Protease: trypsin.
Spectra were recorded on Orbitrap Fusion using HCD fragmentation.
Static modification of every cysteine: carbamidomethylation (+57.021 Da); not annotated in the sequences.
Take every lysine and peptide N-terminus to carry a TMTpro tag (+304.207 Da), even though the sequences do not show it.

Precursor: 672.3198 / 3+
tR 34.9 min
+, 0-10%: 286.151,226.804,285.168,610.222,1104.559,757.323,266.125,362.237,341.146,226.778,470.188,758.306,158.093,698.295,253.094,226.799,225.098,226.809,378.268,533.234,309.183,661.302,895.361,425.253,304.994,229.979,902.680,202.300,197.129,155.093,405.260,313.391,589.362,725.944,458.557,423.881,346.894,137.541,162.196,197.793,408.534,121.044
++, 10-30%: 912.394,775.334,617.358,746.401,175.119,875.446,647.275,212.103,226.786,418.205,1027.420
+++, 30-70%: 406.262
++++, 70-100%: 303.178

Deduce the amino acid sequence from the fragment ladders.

The precursor appears at m/z 672.3198 with charge 3+; its neutral mass is 2013.938 Da.

y series | from C-terminus | start H2O + H+ (19.018):
y1 175.119: +156.101 = R
y2 303.178: +128.059 = Q
y3 418.205: +115.027 = D
y4 533.234: +115.029 = D
y5 647.275: +114.041 = N
y6 775.334: +128.059 = Q
y7 912.394: +137.060 = H
y8 1027.420: +115.026 = D
From the last y ion up to MH+: 987.52 = a stretch that the mass alone does not identify

b-ion series, N-terminus onward, starting at 1.007 (a proton):
b1 406.262: +405.255 = T with the terminal +304.21
b3 617.358: +211.096 = possibly N + P
b4 746.401: +129.043 = E
b5 875.446: +129.045 = E

b 875.446 plus y 1027.420 differs from the neutral mass plus two protons by 113.09 = L/I

Putting the steps together: T[211.096 Da]EELDHQNDDQR. This is not a full sequence. Read L as L or I.

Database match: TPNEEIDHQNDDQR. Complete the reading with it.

Gap 211.096 -> PN (211.096)
Peptide mass: 2013.931 Da (calculated).

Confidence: 99%
Matched peaks: 175.119: y1 +R | 303.178: y2 +Q | 418.205: y3 +D | 533.234: y4 +D | 647.275: y5 +N | 775.334: y6 +Q | 912.394: y7 +H | 1027.420: y8 +D | 406.262: b1 +T | 617.358: b3 +PN | 746.401: b4 +E | 875.446: b5 +E | 158.093: y1-NH3 | 285.168: y2-H2O | 286.151: y2-NH3 | 757.323: y6-H2O | 758.306: y6-NH3 | 895.361: y7-NH3 | 378.268: a1 | 589.362: a3 | 212.103: PN internal | 225.098: DH-CO internal | 253.094: DH internal | 266.125: HQ internal | 341.146: PNE internal | 470.188: PNEE internal | 698.295: PNEEID internal